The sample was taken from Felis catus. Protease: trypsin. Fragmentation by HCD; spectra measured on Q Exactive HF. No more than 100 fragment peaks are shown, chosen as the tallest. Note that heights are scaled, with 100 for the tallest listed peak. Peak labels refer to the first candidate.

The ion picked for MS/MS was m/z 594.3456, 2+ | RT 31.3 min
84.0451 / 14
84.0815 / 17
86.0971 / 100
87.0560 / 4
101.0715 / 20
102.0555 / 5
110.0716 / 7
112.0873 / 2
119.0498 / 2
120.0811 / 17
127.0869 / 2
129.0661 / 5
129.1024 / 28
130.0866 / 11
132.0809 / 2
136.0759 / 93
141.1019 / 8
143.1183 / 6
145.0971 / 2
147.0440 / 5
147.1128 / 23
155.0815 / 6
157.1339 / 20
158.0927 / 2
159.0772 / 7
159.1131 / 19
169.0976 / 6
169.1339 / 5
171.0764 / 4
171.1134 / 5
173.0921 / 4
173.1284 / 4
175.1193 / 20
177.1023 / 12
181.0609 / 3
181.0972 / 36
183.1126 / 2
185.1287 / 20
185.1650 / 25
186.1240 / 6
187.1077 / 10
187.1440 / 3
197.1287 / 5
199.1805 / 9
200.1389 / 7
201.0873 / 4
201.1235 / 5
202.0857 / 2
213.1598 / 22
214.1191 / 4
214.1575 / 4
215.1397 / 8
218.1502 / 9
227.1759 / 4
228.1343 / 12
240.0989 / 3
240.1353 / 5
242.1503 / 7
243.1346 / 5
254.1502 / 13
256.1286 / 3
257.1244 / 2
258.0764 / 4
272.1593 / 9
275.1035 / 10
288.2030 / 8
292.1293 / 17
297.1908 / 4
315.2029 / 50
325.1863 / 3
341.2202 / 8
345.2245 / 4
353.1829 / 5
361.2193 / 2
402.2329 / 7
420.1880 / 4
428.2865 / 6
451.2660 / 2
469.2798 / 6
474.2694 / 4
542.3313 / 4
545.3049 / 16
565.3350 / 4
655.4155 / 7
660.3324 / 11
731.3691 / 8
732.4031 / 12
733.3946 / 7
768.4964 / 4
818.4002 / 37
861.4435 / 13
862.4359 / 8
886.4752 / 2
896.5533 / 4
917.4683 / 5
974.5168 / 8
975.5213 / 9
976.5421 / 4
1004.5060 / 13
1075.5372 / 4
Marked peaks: y1 +K 147.1128, y2 +A 218.1502, y3 +P 315.2029, y4 +I 428.2865, y5 +N 542.3313, y6 +L 655.4155, y7 +I 768.4964, y8 +Q 896.5533, b2 +YQ 292.1293, b3 +Q 420.1880, y1-H2O 129.1024, y1-NH3 130.0866, y2-H2O 200.1389, y2-NH3 201.1235, y3-H2O 297.1908, b2-NH3 275.1035, internal NIP 325.1863, internal ILN 341.2202, internal QILN 469.2798, imm Q-NH3 84.0451, imm K-NH3 84.0815, imm L/I 86.0971, imm N 87.0560, imm Q 101.0715, imm Y 136.0759
Ranking:
  YQQILNIPAK | near certain
Formula: C55H90N14O15
Explained intensity: 43%
Backbone bonds with an ion: 8 of 9
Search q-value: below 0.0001
Precursor neutral mass: 1186.677 Da
Order not fixed by the main ion series: Y1-Q2
Further peaks fit a co-eluting peptide: LASVSADAEVAR/2 at m/z 594.82, with y1 175.1193, b2 185.1287, b3 272.1593, y3 345.2245, y4 474.2694, y5 545.3049, y6 660.3324, y7 731.3691, y8 818.4002, y9 917.4683, y10 1004.5060, y11 1075.5372